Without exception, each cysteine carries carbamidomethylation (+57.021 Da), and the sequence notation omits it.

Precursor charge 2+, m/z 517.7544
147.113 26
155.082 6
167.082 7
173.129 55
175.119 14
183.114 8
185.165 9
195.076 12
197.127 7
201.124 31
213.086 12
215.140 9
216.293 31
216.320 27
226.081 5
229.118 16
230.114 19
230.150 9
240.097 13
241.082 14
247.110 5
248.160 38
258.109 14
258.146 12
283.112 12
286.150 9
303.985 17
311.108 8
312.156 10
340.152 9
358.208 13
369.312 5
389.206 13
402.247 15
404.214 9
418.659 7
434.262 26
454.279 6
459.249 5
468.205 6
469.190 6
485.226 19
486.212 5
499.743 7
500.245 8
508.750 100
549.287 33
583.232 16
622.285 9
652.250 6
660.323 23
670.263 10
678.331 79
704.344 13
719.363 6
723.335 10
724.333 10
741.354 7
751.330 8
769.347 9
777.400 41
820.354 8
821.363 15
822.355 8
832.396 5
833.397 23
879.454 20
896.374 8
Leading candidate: QEVEDSVTK
Chance of being right: 99%
Close rivals: none
Error: +1.4 ppm
Bond coverage: 6 of 8
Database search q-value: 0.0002
Interpreted peaks: y1 = 147.113, y2 = 248.160, y4 = 434.262, y5 = 549.287, y6 = 678.331, y7 = 777.400, y7++ = 389.206, b2 = 258.109, y2-H2O = 230.150, y6-H2O = 660.323, b2-H2O = 240.097, b2-NH3 = 241.082, b3-NH3 = 340.152, b4-H2O = 468.205, b4-NH3 = 469.190, b5-H2O = 583.232, b6-H2O = 670.263, b7-H2O = 769.347, a2 = 230.114, parent-H2O++ = 508.750, VT-CO internal = 173.129, VT-H2O internal = 183.114, VT internal = 201.124, EV internal = 229.118

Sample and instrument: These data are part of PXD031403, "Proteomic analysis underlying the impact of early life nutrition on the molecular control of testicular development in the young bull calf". organism=Bos taurus. Experimental condition: material: testes parenchyma. The proteins had been digested by trypsin. Note that the data were acquired on Q Exactive with HCD fragmentation.